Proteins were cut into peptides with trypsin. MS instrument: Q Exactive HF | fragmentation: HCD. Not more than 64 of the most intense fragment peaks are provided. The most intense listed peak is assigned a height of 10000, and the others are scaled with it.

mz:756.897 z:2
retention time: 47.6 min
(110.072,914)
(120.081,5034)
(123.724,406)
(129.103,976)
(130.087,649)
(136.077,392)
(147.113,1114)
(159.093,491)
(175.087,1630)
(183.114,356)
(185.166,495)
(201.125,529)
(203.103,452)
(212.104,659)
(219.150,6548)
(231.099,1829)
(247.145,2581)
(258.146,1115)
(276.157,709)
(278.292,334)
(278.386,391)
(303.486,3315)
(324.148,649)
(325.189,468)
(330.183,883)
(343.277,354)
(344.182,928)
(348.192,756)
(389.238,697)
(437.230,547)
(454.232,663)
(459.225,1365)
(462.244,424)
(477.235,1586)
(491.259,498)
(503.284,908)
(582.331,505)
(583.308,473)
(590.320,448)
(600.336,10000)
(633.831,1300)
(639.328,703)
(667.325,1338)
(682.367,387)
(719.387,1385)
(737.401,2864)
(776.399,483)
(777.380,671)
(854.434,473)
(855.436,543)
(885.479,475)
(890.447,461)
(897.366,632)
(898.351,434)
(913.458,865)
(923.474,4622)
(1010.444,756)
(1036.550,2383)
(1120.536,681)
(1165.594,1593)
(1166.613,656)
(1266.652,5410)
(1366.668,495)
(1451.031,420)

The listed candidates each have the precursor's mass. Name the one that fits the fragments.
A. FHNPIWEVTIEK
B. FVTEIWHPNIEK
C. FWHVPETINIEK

Answer: B (FVTEIWHPNIEK).

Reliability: 0.99
Identified fragments: 110.072 -> Imm-H; 120.081 -> Imm-F; 129.103 -> y1-H2O; 130.087 -> y1-NH3; 147.113 -> y1; 159.093 -> Imm-W; 183.114 -> int(VT-H2O); 201.125 -> int(VT); 203.103 -> int(TE-CO); 212.104 -> int(PN); 219.150 -> a2; 231.099 -> int(TE); 247.145 -> b2; 258.146 -> y2-H2O; 276.157 -> y2; 324.148 -> int(WH); 325.189 -> int(PNI); 330.183 -> b3-H2O; 344.182 -> int(TEI); 348.192 -> b3; 389.238 -> y3; 437.230 -> int(IWH); 454.232 -> int(PNIE); 459.225 -> b4-H2O; 462.244 -> y7(2+); 477.235 -> b4; 503.284 -> y4; 582.331 -> y5-H2O; 583.308 -> y9(2+); 590.320 -> b5; 600.336 -> y5; 633.831 -> y10(2+); 719.387 -> y6-H2O; 737.401 -> y6; 776.399 -> b6; 913.458 -> b7; 923.474 -> y7; 1036.550 -> y8; 1165.594 -> y9; 1266.652 -> y10; 1366.668 -> b11